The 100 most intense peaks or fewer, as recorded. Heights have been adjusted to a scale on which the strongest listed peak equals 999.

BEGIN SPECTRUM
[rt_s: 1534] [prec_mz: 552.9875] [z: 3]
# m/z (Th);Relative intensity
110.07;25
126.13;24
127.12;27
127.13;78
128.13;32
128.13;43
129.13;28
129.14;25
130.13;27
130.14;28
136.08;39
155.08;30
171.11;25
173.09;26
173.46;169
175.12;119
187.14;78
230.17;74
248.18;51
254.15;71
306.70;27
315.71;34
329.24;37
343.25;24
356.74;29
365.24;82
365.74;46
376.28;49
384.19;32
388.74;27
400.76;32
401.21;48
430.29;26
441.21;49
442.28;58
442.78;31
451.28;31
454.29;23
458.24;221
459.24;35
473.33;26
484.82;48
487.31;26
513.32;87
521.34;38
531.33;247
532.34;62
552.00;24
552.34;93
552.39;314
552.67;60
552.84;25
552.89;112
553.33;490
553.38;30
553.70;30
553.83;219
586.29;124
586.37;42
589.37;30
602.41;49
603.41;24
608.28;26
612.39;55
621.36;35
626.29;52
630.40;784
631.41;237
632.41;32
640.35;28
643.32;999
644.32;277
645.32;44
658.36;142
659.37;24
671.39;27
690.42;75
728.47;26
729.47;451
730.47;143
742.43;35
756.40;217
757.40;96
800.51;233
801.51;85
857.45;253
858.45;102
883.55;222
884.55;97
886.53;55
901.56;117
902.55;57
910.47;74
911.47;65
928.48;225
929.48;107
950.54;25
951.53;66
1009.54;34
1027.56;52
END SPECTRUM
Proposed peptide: [+229.1629]-VTTVVATLGQGPER
Posterior probability: 99%
Other possibilities: none
Mods: a TMT 6/10/11-plex tag on the N-terminus; Protein: Glycogen synthase kinase-3 alpha (GSK3A, P49840); Protein's organism: Homo sapiens
Fragment ions:
| m/z | ion |
|---|---|
| 126.13 | reporter ion |
| 127.12 | reporter ion |
| 127.13 | reporter ion |
| 128.13 | reporter ion |
| 128.13 | reporter ion |
| 129.13 | reporter ion |
| 129.14 | reporter ion |
| 130.13 | reporter ion |
| 130.14 | reporter ion |
| 155.08 | int. GP |
| 171.11 | int. VA |
| 173.09 | int. AT |
| 175.12 | y1 |
| 230.17 | whole tag |
| 329.24 | b1 |
| 384.19 | y3-NH3 |
| 401.21 | y3 |
| 430.29 | b2 |
| 441.21 | y4-NH3 |
| 458.24 | y4 |
| 459.24 | y4 isotope |
| 513.32 | b3-H2O |
| 531.33 | b3 |
| 532.34 | b3 isotope |
| 586.29 | y5 |
| 602.41 | a4 |
| 603.41 | a4 isotope |
| 612.39 | b4-H2O |
| 626.29 | y6-NH3 |
| 630.40 | b4 |
| 631.41 | b4 isotope |
| 632.41 | b4 2nd isotope |
| 643.32 | y6 |
| 644.32 | y6 isotope |
| 645.32 | y6 2nd isotope |
| 729.47 | b5 |
| 730.47 | b5 isotope |
| 756.40 | y7 |
| 757.40 | y7 isotope |
| 800.51 | b6 |
| 801.51 | b6 isotope |
| 857.45 | y8 |
| 858.45 | y8 isotope |
| 883.55 | b7-H2O |
| 884.55 | b7-H2O isotope |
| 901.56 | b7 |
| 902.55 | b7 isotope |
| 910.47 | y9-H2O |
| 911.47 | y9-H2O isotope |
| 928.48 | y9 |
| 929.48 | y9 isotope |
| 1009.54 | y10-H2O |
| 1027.56 | y10 |

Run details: The sample was sourced from Homo sapiens. The study asks why semen from a short ejaculatory abstinence gives better sperm quality and IVF outcomes. Normal men gave a semen sample after 3–7 days of abstinence and a second one after 1–3 hours, and sperm proteomes and protein lysine modifications were compared between the two abstinence periods. Sample conditions: material: sperm from semen; clinical group: normal. Enzymatic digestion was performed using trypsin. Run on Orbitrap Fusion, fragmented with HCD.